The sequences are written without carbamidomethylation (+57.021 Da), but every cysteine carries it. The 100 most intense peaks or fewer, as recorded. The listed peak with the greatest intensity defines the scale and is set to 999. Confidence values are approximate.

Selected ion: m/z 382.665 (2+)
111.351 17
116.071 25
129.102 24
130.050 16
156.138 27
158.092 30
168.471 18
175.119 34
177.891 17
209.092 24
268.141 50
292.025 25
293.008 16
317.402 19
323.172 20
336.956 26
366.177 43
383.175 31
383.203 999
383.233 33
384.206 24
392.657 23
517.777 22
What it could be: no peptide assigned
Measured neutral mass: 763.315 Da

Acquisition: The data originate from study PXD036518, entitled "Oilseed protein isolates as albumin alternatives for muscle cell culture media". Experimental condition: organism: Glycine max; material: soybean protein isolate; extract: alkaline extraction, acid precipitation, soluble at pH 7.2, ultrafiltration 3 kDa. Proteins were digested with trypsin. The mass spectrometer used was Orbitrap Exploris 480, with HCD as the fragmentation method.